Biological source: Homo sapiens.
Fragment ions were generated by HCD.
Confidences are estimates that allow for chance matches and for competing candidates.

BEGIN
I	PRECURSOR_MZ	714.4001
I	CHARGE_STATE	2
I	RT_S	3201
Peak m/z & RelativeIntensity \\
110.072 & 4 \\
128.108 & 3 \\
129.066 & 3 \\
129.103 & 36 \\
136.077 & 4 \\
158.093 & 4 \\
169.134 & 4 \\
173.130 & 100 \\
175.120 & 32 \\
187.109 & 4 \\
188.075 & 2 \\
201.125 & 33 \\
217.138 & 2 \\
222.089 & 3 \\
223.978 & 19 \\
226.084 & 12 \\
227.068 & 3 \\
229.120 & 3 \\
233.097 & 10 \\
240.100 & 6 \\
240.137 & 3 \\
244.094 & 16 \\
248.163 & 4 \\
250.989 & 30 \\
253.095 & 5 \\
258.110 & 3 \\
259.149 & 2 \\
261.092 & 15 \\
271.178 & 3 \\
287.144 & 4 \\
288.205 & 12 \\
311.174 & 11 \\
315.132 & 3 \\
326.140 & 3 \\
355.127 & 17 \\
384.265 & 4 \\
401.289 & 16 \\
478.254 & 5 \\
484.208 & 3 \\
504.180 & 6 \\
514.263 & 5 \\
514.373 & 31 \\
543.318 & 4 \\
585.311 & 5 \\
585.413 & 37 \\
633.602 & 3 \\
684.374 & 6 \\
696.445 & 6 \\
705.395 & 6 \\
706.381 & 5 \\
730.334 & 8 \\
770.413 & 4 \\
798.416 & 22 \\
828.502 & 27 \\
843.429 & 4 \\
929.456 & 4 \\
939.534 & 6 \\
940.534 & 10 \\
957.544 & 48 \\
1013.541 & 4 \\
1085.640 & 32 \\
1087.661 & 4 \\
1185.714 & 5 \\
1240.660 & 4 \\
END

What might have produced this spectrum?
QDVKENEALLLR
Assignment confidence: 99%

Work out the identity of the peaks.
y1 175.120 | y2 288.205 | y3 401.289 | y4 514.373 | y5 585.413 | y7 828.502 | y8 957.544 | y9 1085.640 | y9^2 543.318 | b2 244.094 | b9^2 514.263 | y1-NH3 158.093 | y2-NH3 271.178 | y3-NH3 384.265 | y6-H2O 696.445 | y8-H2O 939.534 | b2-H2O 226.084 | b2-NH3 227.068 | b3-NH3 326.140 | prec-H2O^2 705.395 | internal NEA 315.132

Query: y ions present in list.
y1, y2, y3, y4, y5, y7, y8 and y9.

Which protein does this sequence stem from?
Fermitin family homolog 2 (FERMT2, Q96AC1), residues 262 to 273.